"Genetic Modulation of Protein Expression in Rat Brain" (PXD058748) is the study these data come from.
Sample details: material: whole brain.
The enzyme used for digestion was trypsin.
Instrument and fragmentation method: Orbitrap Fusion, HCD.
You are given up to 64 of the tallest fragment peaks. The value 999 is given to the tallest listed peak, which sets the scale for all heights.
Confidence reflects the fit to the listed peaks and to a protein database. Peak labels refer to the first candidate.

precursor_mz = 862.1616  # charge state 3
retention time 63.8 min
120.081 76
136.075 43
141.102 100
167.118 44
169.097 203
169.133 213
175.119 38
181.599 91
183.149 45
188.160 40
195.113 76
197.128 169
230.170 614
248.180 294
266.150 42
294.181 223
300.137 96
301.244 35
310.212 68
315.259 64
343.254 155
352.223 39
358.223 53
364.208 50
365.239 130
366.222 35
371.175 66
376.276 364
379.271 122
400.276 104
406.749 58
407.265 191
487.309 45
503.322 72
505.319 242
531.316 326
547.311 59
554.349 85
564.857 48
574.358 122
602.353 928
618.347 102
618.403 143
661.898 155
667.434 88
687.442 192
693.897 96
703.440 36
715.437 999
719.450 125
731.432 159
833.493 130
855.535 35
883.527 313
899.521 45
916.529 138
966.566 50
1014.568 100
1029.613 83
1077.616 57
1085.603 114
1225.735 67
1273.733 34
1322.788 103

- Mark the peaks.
  376.276: y1 +K(+229.16); 505.319: y2 +E; 618.403: y3 +L; 719.450: y4 +T; 833.493: y5 +N; 547.311: y7++ +IM(+15.99); 693.897: y10++ +PPV; 343.254: b1 +(+229.16)-I; 400.276: b2 +G; 531.316: b3 +M; 602.353: b4 +A; 715.437: b5 +I; 883.527: b7 +PA; 1014.568: b8 +M; 1085.603: b9 +A; 487.309: y2-H2O; 916.529: y6-CH4SO; 1029.613: y7-CH4SO; 1225.735: y9-CH4SO; 1322.788: y10-CH4SO; 661.898: y10-CH4SO++; 315.259: a1; 503.322: a3; 574.358: a4; 687.442: a5; 855.535: a7; 141.102: internal PA-CO; 167.118: internal PP-CO; 169.097: internal PA; 169.133: internal PV-CO; 195.113: internal PP; 197.128: internal PV; 294.181: internal PPV; 300.137: internal PAM; 310.212: internal PVI; 371.175: internal PAMA; 407.265: internal IPPV; 230.170: whole tag

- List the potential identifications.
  {"(+229.16)-IGMAIPAMAIPPVIM(+15.99)NTLEK(+229.16)": 0.98}

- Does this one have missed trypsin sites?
  The peptide contains none.

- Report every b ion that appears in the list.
  b1, b2, b3, b4, b5, b7, b8 and b9.